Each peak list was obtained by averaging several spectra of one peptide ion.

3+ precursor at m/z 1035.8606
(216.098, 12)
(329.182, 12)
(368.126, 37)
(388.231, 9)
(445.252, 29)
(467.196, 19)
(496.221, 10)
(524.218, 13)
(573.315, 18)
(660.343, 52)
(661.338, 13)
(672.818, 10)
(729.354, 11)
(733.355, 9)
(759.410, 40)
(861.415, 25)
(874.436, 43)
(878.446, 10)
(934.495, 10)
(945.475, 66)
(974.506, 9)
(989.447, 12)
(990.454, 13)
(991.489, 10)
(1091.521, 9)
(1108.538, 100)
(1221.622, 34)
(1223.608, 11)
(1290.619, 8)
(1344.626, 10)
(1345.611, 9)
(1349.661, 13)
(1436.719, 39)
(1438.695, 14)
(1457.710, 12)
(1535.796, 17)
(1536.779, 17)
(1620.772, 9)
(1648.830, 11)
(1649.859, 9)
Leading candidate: GYM(+15.99)VGPN(+0.98)GPVNLQIIVSQLYADVSQGNVR [95%]
Elemental formula: C136H217N37O44S | Calculated mass: 3104.5601 Da | Intensity explained: 79% | Bond coverage: 17 of 28 | Stretches of unproven order: G1-M3, P6-V10, N11-Q13, S17-Q18, N27-R29
Fragment ions:
| m/z | ion |
|---|---|
| 216.098 | internal SQ |
| 329.182 | internal SQL |
| 368.126 | b3 |
| 388.231 | y3 |
| 445.252 | y4 |
| 467.196 | b4 |
| 496.221 | a5 |
| 524.218 | b5 |
| 573.315 | y5 |
| 660.343 | y6 |
| 661.338 | y6 isotope |
| 759.410 | y7 |
| 874.436 | y8 |
| 945.475 | y9 |
| 989.447 | b10 |
| 990.454 | b10 isotope |
| 1091.521 | y10-17 |
| 1108.538 | y10 |
| 1221.622 | y11 |
| 1344.626 | b13 |
| 1345.611 | b13 isotope |
| 1436.719 | y13 |
| 1457.710 | b14 |
| 1535.796 | y14 |
| 1536.779 | y14 isotope |

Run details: The sample comes from Escherichia coli. Fragmentation used: HCD.